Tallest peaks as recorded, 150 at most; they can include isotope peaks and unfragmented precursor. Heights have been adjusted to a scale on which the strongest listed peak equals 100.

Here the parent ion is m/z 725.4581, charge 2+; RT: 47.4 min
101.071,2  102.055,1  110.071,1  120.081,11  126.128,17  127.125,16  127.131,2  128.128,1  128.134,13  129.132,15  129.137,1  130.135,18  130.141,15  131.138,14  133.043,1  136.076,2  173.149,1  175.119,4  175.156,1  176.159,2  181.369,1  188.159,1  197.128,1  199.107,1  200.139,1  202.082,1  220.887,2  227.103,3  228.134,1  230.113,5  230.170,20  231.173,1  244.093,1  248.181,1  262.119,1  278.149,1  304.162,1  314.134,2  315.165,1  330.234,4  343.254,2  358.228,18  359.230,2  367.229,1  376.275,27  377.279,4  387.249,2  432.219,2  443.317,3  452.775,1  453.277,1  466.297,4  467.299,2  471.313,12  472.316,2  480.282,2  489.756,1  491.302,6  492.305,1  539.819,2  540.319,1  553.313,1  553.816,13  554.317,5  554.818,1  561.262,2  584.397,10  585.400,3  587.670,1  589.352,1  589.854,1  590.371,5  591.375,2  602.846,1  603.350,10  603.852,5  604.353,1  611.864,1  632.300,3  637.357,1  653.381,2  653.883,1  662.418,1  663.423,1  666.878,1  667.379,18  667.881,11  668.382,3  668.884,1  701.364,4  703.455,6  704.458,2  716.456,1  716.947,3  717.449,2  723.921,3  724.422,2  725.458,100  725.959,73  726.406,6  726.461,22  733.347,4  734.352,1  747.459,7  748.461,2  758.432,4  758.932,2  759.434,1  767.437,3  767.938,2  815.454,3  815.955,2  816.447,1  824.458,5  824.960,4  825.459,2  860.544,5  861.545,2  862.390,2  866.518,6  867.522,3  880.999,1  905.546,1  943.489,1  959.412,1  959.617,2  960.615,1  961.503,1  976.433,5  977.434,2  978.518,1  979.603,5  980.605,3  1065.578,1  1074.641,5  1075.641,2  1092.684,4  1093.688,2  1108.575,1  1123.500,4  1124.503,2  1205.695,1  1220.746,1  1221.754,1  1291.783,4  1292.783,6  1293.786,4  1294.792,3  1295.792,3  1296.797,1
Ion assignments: [(376.275, "y_1"), (491.302, "y_2"), (590.371, "y_3"), (703.455, "y_4"), (866.518, "y_5"), (979.603, "y_6"), (1092.684, "y_7"), (358.228, "b_1"), (471.313, "b_2"), (584.397, "b_3"), (747.459, "b_4"), (860.544, "b_5"), (959.617, "b_6"), (1074.641, "b_7"), (330.234, "a_1"), (443.317, "a_2"), (716.456, "precursor-H2O(2+)"), (716.947, "precursor-NH3(2+)"), (725.458, "precursor(2+)"), (101.071, "immonium Q"), (136.076, "immonium Y"), (230.170, "intact tag"), (126.128, "reporter ion"), (127.125, "reporter ion"), (127.131, "reporter ion"), (128.128, "reporter ion"), (128.134, "reporter ion"), (129.132, "reporter ion"), (129.137, "reporter ion"), (130.135, "reporter ion"), (130.141, "reporter ion"), (131.138, "reporter ion"), (231.173, "intact tag M+1"), (359.230, "b_1 M+1"), (377.279, "y_1 M+1"), (472.316, "b_2 M+1"), (492.305, "y_2 M+1"), (585.400, "b_3 M+1"), (591.375, "y_3 M+1"), (704.458, "y_4 M+1"), (717.449, "precursor-NH3(2+) M+1"), (725.959, "precursor(2+) M+1"), (726.461, "precursor(2+) M+2"), (748.461, "b_4 M+1"), (861.545, "b_5 M+1"), (867.522, "y_5 M+1"), (960.615, "b_6 M+1"), (980.605, "y_6 M+1"), (1075.641, "b_7 M+1"), (1093.688, "y_7 M+1")]
ID: (+229.16)-QILYLVDK(+229.16), probability 0.99
Mods: a TMT 6/10/11-plex tag on the N-terminus and a TMT 6/10/11-plex tag on K8 | Monoisotopic mass: 1448.9008 Da | Mass error: +0.6 ppm | Explained intensity: 66% | Backbone bonds with an ion: 7 of 7 | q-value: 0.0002

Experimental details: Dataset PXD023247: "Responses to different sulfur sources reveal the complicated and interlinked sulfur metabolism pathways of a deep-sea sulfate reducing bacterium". This sample is of Oceanidesulfovibrio marinus origin. Sample conditions: run type: fraction series; strain: CS1; material: cells. The sample was digested using trypsin. Acquisition: HCD on Q Exactive Plus.